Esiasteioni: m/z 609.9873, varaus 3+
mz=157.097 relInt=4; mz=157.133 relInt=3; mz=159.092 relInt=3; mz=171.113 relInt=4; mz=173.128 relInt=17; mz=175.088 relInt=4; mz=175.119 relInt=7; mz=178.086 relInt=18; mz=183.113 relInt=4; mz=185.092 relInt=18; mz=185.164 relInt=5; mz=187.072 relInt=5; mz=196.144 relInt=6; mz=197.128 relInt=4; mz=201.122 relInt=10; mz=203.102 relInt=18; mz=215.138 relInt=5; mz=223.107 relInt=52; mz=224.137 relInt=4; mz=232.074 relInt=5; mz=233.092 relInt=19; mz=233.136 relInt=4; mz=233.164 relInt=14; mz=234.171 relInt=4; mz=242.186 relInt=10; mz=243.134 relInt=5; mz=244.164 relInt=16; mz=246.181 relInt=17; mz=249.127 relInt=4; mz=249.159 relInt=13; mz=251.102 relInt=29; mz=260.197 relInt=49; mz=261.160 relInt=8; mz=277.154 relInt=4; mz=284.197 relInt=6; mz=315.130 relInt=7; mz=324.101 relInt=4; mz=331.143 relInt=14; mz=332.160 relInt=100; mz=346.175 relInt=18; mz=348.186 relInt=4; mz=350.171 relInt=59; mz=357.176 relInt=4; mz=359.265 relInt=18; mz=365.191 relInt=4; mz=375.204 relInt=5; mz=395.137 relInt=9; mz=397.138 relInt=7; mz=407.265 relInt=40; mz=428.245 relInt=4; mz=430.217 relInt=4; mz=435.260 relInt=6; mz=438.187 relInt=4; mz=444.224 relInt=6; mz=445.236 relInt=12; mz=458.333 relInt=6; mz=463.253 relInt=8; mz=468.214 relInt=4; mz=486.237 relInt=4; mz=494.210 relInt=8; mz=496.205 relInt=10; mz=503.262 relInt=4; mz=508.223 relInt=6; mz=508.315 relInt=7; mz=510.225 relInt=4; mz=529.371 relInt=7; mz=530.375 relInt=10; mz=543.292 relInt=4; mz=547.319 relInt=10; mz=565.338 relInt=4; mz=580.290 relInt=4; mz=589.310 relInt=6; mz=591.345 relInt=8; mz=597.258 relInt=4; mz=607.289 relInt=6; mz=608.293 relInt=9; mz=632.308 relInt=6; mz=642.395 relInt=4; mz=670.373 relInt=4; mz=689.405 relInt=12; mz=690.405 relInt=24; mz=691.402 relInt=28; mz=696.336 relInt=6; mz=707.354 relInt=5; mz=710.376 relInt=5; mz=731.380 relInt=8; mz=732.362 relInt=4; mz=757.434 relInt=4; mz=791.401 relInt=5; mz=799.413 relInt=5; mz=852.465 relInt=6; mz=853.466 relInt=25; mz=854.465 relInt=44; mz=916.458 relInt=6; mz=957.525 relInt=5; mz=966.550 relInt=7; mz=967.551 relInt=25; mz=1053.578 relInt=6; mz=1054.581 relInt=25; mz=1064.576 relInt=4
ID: LKADLEELGQVEQMPK
Certainty: probable, 90%
Modified residues: none | Molecular formula: C79H134N20O27S | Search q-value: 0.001 | Species: Cupriavidus metallidurans
Ion assignments: 244.16 is y2+ | 375.20 is y3+ | 503.26 is y4+ | 632.31 is y5+ | 731.38 is y6+ | 430.22 is y7++ | 916.46 is y8+ | 242.19 is b2+ | 428.25 is b4+ | 670.37 is b6+ | 799.41 is b7+ | 486.24 is y4-NH3+

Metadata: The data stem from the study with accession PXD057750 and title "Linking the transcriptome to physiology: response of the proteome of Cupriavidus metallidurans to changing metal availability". The sample was taken from Cupriavidus metallidurans CH34. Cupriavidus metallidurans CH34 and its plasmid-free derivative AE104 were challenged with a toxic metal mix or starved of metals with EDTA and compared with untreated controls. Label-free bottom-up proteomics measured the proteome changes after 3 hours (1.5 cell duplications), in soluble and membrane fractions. Recorded for this sample: medium: Tris-buffered mineral salt medium with sodium gluconate. The digest was prepared with trypsin. For these measurements the instrument was Orbitrap Exploris 480 and fragmentation was done by HCD.